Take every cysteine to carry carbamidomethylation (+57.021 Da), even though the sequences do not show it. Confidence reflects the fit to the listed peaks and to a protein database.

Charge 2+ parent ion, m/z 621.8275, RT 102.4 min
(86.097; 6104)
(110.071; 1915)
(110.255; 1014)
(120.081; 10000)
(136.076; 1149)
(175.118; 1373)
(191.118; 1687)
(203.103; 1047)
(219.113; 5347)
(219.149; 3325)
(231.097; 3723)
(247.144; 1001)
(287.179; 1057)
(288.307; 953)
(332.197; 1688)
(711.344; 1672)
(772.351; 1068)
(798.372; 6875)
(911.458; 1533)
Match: FALLSYTSQGR
Estimated probability: 0.99
Could also be: n/a
Modified residues: none; Mass error: +0.0 ppm; Matched intensity: 71%; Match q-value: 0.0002; Taxon: Caenorhabditis elegans; Order not shown by the fragments: F1-A2, Y6-G10
Peak labels: imm. L/I at 86.097 | imm. F at 120.081 | imm. Y at 136.076 | y1+ at 175.118 | a2+ at 191.118 | b2+ at 219.113 | b3+ at 332.197 | y6+ at 711.344 | y7+ at 798.372 | y8+ at 911.458

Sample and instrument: Species of origin: Caenorhabditis elegans. The proteins underwent trypsin digestion. Instrument: Q Exactive HF (fragmentation by HCD).